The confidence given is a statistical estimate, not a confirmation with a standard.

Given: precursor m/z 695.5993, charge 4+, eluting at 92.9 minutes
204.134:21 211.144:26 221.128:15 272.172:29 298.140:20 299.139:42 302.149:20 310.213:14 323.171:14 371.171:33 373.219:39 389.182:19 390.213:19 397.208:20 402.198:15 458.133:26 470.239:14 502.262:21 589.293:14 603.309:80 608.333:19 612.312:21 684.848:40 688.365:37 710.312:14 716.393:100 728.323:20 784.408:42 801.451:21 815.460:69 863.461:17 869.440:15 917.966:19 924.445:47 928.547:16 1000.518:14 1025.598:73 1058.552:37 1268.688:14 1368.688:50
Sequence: YYGTKDPVPGFSVPAAEHSTITAWGK 90%
Modified residues: none
Theoretical neutral mass: 2778.3653 Da
Bonds covered: 7 of 25
Source protein: Nicotinamide phosphoribosyltransferase (nampt1, A0A8C4IQ94)
Observed mass: 2778.368 Da
Stretches of unproven order: Y1-D6, P7-V8, P9-V13, P14-E17, S19-A23, G25-K26
Labelled peaks: 1368.688 [y13]; 924.445 [b8]; 299.139 [a2]; 684.848 [y13^2]; 204.134 [y2]; 302.149 [int. PGF]; 728.323 [b6]; 390.213 [y3]; 389.182 [int. PGFS]; 863.461 [y8]; 402.198 [int. GTKD]; 1000.518 [y9]; 710.312 [b6-H2O]

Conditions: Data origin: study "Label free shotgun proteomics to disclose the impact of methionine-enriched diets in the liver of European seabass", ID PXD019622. The sample originates from Dicentrarchus labrax. European seabass juveniles were fed plant-based diets with four dietary methionine levels (0.77%, 1%, 1.36% and 1.66% w/w; 1% is the reference diet) for 85 days in triplicate tanks. Liver proteomes of three fish per tank (nine per diet) were compared by label-free shotgun proteomics to assess the hepatic response to methionine supplementation. Sample details: material: liver; time: 85 days of feeding. Cleavage enzyme: trypsin. Which instrument? Q Exactive.